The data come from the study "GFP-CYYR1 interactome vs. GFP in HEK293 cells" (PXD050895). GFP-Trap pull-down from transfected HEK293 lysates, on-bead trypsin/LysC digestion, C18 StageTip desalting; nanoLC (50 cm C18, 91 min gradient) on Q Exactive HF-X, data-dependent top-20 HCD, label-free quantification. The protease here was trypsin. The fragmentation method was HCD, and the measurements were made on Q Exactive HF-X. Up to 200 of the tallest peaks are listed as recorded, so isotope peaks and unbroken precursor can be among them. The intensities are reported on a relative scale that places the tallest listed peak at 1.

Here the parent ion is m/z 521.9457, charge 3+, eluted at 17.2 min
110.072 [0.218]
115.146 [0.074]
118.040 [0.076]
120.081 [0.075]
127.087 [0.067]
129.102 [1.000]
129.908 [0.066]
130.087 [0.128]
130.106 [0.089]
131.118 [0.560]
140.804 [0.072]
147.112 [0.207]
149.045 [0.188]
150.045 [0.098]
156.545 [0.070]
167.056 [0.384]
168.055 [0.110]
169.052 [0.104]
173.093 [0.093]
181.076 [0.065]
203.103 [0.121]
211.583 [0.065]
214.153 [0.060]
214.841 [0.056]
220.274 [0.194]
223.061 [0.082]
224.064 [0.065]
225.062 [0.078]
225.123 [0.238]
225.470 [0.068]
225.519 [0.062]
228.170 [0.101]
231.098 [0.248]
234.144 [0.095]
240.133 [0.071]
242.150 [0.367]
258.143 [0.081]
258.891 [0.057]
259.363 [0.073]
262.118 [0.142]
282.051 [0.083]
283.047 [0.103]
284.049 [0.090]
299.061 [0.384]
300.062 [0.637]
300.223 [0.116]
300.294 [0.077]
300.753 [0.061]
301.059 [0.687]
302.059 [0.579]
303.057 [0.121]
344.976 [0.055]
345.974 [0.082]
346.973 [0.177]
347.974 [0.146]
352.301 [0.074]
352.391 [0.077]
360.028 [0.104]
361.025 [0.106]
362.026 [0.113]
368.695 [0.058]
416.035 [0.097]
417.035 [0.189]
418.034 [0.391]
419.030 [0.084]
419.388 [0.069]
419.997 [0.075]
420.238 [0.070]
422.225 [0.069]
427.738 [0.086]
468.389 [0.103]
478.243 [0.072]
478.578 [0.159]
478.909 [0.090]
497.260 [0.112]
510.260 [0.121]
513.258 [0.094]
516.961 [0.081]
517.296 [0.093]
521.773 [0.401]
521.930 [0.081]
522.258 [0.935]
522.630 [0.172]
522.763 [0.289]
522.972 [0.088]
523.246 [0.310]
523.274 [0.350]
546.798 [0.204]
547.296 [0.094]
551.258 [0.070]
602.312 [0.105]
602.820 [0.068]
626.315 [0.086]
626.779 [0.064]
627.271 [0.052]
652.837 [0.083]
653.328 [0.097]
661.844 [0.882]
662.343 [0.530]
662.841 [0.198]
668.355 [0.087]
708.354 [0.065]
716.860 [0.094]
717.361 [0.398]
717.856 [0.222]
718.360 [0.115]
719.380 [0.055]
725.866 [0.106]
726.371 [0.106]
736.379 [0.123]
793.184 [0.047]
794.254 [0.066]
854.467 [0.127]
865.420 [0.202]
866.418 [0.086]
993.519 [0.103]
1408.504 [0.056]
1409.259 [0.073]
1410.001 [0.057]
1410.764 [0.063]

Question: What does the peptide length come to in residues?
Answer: The peptide is 14 residues long.

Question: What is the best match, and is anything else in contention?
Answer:
* LQTEVKEGKETSSK [almost certain, 99%]

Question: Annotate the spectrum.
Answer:
129.102	y1-H2O
661.844	y12(2+)
662.343	y12(2+) M+1
717.361	y13-NH3(2+)
242.150	b2
225.123	b2-NH3
717.856	y13-NH3(2+) M+1
147.112	y1
546.798	y10(2+)
865.420	y8
662.841	y12(2+) M+2
130.087	y1-NH3
736.379	y7
203.103	y4-NH3(2+)
718.360	y13-NH3(2+) M+2
497.260	y9(2+)
726.371	y13(2+) M+1
725.866	y13(2+)
602.312	y11-H2O(2+)
993.519	y9
653.328	y12-NH3(2+)
234.144	y2
716.860	y13-H2O(2+)
547.296	y10(2+) M+1
130.106	y1-H2O M+1
866.418	y8 M+1
652.837	y12-H2O(2+)
551.258	y5
422.225	y4
214.153	a2
368.695	y7(2+)

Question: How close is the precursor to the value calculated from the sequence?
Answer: We calculate m/z 521.9457, so the error is +0.1 ppm.

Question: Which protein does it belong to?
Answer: Protein Spindly (SPDL1, Q96EA4), residues 564 to 577.

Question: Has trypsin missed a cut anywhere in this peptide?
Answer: No cut occurred after K6 and K9, so the count is 2.